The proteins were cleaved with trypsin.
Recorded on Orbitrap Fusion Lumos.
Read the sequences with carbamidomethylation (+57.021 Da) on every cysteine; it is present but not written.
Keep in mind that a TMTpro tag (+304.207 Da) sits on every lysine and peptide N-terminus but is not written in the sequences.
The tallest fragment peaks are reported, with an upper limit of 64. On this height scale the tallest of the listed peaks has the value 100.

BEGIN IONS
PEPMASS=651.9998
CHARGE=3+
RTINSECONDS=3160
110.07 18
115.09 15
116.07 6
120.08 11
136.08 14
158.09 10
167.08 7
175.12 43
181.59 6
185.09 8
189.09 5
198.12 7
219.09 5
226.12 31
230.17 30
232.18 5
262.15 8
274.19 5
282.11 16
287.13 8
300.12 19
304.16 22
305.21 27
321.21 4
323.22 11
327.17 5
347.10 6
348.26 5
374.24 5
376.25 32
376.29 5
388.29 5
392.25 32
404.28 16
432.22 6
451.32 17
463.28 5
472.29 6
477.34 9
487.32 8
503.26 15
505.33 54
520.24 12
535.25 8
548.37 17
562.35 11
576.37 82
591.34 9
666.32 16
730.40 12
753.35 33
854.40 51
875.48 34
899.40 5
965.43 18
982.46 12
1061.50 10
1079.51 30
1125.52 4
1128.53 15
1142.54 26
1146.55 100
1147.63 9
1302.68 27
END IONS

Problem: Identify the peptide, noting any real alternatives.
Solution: SLAPSDPQTSYAQER
Posterior probability: 0.99

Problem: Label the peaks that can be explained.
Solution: 136.08 (imm. Y), 158.09 (y1-NH3), 167.08 (internal PS-H2O), 175.12 (y1), 185.09 (internal PS), 189.09 (internal TS), 198.12 (internal PQ-CO), 226.12 (internal PQ), 282.11 (internal PSD-H2O), 287.13 (y2-NH3), 300.12 (internal PSD), 304.16 (y2), 305.21 (intact tag), 327.17 (internal PQT), 392.25 (b1), 432.22 (y3), 477.34 (a2), 487.32 (b2-H2O), 503.26 (y4), 505.33 (b2), 548.37 (a3), 576.37 (b3), 666.32 (y5), 753.35 (y6), 854.40 (y7), 875.48 (b6), 965.43 (y8-NH3), 982.46 (y8), 1061.50 (y9-H2O), 1079.51 (y9)

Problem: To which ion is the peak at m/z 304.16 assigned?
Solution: That's y2 at m/z 304.16, in other words the last 2 residues (ER), charge 1+.

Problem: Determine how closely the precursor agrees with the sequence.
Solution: The deviation from the calculated m/z of 651.9994 is +0.6 ppm.